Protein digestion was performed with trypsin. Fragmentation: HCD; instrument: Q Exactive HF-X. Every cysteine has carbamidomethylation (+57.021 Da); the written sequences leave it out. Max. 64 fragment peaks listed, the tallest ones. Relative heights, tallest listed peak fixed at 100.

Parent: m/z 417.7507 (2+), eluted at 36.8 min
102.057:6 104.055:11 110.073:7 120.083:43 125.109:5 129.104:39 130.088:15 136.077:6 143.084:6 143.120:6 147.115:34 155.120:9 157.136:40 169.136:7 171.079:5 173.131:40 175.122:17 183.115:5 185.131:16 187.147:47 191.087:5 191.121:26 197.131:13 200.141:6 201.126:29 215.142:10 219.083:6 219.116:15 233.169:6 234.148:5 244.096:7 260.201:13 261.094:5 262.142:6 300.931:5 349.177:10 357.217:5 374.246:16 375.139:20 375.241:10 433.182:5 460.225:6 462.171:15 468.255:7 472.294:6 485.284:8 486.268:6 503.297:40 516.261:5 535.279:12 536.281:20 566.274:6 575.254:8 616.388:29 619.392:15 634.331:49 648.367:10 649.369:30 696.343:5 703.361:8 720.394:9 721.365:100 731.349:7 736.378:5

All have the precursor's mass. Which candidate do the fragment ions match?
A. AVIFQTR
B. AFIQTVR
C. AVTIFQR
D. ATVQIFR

B
Matched b and y fragment ions: 1 for A, 5 for B, 1 for C and 1 for D.

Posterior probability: 90%
Peaks accounted for:
- 120.083: immonium F
- 175.122: y1
- 191.121: a2
- 219.116: b2
- 375.241: y3
- 485.284: y4-H2O
- 486.268: y4-NH3
- 503.297: y4
- 616.388: y5